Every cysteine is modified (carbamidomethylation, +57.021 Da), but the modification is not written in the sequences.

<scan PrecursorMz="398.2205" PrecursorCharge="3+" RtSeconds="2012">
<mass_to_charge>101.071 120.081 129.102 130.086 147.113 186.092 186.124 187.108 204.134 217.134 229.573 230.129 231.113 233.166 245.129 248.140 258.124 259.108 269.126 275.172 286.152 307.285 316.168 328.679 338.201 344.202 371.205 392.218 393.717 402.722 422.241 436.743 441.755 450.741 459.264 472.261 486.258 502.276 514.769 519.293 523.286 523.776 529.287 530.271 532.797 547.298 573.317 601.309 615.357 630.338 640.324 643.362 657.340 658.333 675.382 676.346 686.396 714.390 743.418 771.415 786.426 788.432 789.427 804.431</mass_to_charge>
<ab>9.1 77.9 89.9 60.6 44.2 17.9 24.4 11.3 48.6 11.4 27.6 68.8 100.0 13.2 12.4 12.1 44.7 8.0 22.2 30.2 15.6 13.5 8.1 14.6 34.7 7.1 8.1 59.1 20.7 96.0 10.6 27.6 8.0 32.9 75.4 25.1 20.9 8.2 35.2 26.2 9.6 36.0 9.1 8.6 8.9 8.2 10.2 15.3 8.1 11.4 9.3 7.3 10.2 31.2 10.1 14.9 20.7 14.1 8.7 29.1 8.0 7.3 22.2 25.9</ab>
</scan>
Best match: QFIERPFAGK
Estimated probability: 99%
PTMs: none | Bonds covered: 9 of 9 | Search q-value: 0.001 | Order taken from the database: none
Annotated peaks:
* 101.071 = a1
* 120.081 = Imm-F
* 129.102 = y1-H2O
* 130.086 = y1-NH3
* 147.113 = y1
* 186.124 = y2-H2O
* 187.108 = y2-NH3
* 204.134 = y2
* 217.134 = int PF-CO
* 245.129 = int PF
* 248.140 = a2
* 258.124 = b2-H2O
* 259.108 = b2-NH3
* 275.172 = y3
* 286.152 = int ER
* 316.168 = int PFA
* 328.679 = b5-H2O++
* 338.201 = y6++
* 371.205 = b3-H2O
* 392.218 = precursor-H2O+++
* 393.717 = y7-H2O++
* 402.722 = y7++
* 422.241 = y4
* 450.741 = b7-H2O++
* 459.264 = y8++
* 486.258 = b8-H2O++
* 514.769 = b9-H2O++
* 519.293 = y5
* 523.776 = b9++
* 530.271 = int ERPF
* 532.797 = y9++
* 657.340 = b5-NH3
* 743.418 = a6
* 771.415 = b6
* 786.426 = y7-H2O
* 804.431 = y7

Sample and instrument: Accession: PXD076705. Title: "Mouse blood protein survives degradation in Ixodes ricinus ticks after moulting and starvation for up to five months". The sample was sourced from Ixodes ricinus. Recorded for this sample: material: whole tick protein extract (pooled ticks). The proteins were cleaved with trypsin. Run on Q Exactive HF, fragmented with HCD.